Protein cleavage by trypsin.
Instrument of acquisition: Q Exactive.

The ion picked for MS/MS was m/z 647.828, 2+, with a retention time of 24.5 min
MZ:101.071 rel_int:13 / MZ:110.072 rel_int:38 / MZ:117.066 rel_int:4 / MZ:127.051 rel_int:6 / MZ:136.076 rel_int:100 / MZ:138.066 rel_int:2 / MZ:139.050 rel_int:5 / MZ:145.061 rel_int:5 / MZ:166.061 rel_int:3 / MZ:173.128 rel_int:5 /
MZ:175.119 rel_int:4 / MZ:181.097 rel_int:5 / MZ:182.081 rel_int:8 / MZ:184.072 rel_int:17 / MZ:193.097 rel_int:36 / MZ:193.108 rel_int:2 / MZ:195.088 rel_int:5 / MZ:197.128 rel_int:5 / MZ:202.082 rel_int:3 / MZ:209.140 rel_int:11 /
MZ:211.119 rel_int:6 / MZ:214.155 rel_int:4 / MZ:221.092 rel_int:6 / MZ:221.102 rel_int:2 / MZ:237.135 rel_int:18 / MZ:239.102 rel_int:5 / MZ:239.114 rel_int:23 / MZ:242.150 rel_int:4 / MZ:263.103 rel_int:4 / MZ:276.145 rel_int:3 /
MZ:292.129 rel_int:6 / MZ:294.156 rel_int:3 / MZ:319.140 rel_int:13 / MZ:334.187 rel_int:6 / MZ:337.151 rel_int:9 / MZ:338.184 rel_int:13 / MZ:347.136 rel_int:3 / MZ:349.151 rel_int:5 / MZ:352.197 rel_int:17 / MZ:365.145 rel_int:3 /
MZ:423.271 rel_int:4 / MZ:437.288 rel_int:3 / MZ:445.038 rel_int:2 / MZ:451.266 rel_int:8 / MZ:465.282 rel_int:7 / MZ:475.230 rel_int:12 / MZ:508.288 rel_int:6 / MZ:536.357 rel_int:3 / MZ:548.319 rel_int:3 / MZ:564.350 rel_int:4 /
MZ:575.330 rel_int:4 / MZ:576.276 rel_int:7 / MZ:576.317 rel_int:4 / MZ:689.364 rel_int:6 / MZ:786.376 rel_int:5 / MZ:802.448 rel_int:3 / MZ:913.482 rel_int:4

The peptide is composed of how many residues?
Length: 12 residues.

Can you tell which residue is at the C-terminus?
Tyrosine, Y.

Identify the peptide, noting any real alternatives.
#1 GSGYQIITHVGY [0.99]

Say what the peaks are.
y1 182.08, y2 239.10, y4 475.23, y5 576.28, y6 689.36, y7 802.45, b2 145.06, b3 202.08, b4 365.15, y2-18 221.09, y8-17 913.48, b2-18 127.05, b3-18 184.07, b4-18 347.14, a2 117.07, a4 337.15, int. HV-28 209.14, int. TH-28 211.12, int. QI-28 214.16, int. TH-18 221.10, int. HV 237.14, int. TH 239.11, int. QI 242.15, int. YQ 292.13, int. HVG 294.16, int. ITH-18 334.19, int. THV 338.18, int. GYQ 349.15, int. ITH 352.20, int. ITHV 451.27, int. IITH 465.28, imm(Q) 101.07, imm(H) 110.07, imm(Y) 136.08

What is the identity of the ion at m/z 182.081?
For m/z 182.081, the assignment is y1: the last residue (Y), charge 1+.